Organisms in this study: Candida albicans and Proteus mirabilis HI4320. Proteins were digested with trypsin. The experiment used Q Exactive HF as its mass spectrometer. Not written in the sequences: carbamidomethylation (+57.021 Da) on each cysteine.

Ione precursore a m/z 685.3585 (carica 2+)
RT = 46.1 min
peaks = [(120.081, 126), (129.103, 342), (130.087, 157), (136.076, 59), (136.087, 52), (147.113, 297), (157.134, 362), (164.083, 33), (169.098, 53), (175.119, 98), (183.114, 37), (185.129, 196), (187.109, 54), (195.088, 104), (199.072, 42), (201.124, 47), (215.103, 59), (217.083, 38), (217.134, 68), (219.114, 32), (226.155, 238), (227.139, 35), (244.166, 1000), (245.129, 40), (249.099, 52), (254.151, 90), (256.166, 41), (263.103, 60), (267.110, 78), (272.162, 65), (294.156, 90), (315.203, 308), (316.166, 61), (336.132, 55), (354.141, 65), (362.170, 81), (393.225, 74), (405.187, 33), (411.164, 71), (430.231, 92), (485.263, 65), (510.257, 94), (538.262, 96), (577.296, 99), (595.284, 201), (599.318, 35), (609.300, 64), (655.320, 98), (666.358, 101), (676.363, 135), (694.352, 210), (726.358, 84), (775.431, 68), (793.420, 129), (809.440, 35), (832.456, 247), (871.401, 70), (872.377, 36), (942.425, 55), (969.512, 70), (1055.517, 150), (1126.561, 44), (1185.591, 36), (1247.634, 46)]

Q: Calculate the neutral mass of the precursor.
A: The value is 1368.702 Da, the product of (m/z − 1.00728) and 2.

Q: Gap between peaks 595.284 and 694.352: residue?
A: A difference of 99.068 is observed; it matches valine (V), residue mass 99.068.

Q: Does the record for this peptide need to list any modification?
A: No modification to report.

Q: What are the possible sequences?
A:
1. ALSEHGVVFDAPK (firm)

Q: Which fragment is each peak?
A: Imm-F at 120.081, y1-H2O at 129.103, y1-NH3 at 130.087, y1 at 147.113, a2 at 157.134, int. AP at 169.098, int. LS-H2O at 183.114, b2 at 185.129, int. HG at 195.088, int. SE-H2O at 199.072, int. LS at 201.124, int. SE at 217.083, y2-H2O at 226.155, y2-NH3 at 227.139, y2 at 244.166, int. EH-H2O at 249.099, b3-H2O at 254.151, int. GVV at 256.166, int. FD at 263.103, int. EH at 267.110, b3 at 272.162, int. HGV at 294.156, y3 at 315.203, int. SEH-H2O at 336.132, int. SEH at 354.141, int. VFD at 362.170, int. HGVV at 393.225, int. SEHG at 411.164, y4 at 430.231, y9 2+ at 485.263, b5 at 538.262, y5 at 577.296, b6 at 595.284, a7 at 666.358, y6 at 676.363, b7 at 694.352, y7 at 775.431, b8 at 793.420, y8 at 832.456, y9 at 969.512, b10 at 1055.517, b11 at 1126.561, y11 at 1185.591

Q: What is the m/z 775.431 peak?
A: The annotation at m/z 775.431 is y7, which stands for the last 7 residues (VVFDAPK), charge 1+.